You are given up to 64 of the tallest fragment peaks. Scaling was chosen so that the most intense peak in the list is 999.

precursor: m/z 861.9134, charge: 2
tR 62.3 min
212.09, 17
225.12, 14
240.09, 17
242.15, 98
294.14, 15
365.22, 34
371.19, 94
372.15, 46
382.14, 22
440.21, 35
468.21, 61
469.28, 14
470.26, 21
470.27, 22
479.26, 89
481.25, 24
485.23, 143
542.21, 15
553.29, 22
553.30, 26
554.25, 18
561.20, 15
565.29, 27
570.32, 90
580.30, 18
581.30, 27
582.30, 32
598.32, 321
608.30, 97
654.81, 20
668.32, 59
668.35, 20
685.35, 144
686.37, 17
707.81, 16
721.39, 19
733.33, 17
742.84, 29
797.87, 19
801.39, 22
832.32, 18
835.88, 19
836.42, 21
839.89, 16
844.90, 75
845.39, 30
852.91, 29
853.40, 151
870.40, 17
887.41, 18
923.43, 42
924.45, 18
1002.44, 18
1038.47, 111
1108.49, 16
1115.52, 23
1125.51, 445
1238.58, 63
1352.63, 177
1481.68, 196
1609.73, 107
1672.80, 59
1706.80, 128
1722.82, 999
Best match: IQENLSDSDIENAFK
ID confidence: very strong, 99%
Modifications: none; Formula: C73H115N19O29; Precursor mass error: +0.8 ppm; Backbone bonds with an ion: 12 of 14; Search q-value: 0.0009; Neutral mass: 1721.812 Da; Cleavage: one end was not made by the enzyme; Residues the ladder does not order: A13-K15
Fragment assignments:
- parent, 1722.82
- y10, 1125.51
- b5, 598.32
- y13, 1481.68
- y12, 1352.63
- parent-NH3^2, 853.40
- b6, 685.35
- b4, 485.23
- y9, 1038.47
- y14, 1609.73
- b2, 242.15
- y5, 608.30
- b3, 371.19
- a5, 570.32
- y4, 479.26
- y11, 1238.58
- b4-NH3, 468.21
- b6-NH3, 668.32
- y8, 923.43
- y3, 365.22
- parent-H2O^2, 852.91
- b5-NH3, 581.30
- b10, 1115.52
- y7, 836.42
- y6, 721.39
- y10-H2O^2, 554.25
- b5-H2O, 580.30
- b8, 887.41
- b9, 1002.44
- y10-NH3, 1108.49
- b2-NH3, 225.12

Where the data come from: The origin of the sample is Flavobacterium johnsoniae. The sample: medium: CYE medium. The enzyme used for digestion was trypsin. Mass spectrometer: timsTOF Pro.